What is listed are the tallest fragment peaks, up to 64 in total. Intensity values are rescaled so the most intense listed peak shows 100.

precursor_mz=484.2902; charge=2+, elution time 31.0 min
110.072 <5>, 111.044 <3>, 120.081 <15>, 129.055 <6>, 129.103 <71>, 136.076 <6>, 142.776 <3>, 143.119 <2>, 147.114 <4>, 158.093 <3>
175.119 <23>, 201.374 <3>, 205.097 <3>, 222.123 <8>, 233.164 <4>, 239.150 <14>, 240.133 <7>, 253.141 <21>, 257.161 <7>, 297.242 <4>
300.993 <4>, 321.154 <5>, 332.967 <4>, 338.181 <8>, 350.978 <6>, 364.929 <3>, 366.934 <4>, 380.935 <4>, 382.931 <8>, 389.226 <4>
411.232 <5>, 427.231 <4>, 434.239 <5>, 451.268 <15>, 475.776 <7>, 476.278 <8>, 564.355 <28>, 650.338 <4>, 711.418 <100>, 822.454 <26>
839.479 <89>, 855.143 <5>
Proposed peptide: KQFLLYR
Assignment confidence: secure
PTMs: none
Calculated monoisotopic mass: 966.5651 Da
Precursor error: +0.8 ppm
Share of listed intensity explained: 64%
Protein's organism: Homo sapiens
Order taken from the database: none
Fragment matches:
110.072 <5> <?>, 111.044 <3> <?>, 120.081 <15> <imm(F)>, 129.055 <6> <?>, 129.103 <71> <?>, 136.076 <6> <imm(Y)>, 142.776 <3> <?>, 143.119 <2> <?>, 147.114 <4> <?>, 158.093 <3> <y1-NH3>
175.119 <23> <y1>, 201.374 <3> <?>, 205.097 <3> <?>, 222.123 <8> <?>, 233.164 <4> <?>, 239.150 <14> <b2-H2O>, 240.133 <7> <b2-NH3>, 253.141 <21> <?>, 257.161 <7> <b2>, 297.242 <4> <?>
300.993 <4> <?>, 321.154 <5> <y2-NH3>, 332.967 <4> <?>, 338.181 <8> <y2>, 350.978 <6> <?>, 364.929 <3> <?>, 366.934 <4> <?>, 380.935 <4> <?>, 382.931 <8> <?>, 389.226 <4> <?>
411.232 <5> <?>, 427.231 <4> <?>, 434.239 <5> <y3-NH3>, 451.268 <15> <y3>, 475.776 <7> <precursor-NH3++>, 476.278 <8> <?>, 564.355 <28> <y4>, 650.338 <4> <?>, 711.418 <100> <y5>, 822.454 <26> <y6-NH3>
839.479 <89> <y6>, 855.143 <5> <?>

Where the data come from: Sample from Homo sapiens. Digested with trypsin. Frag. method: HCD.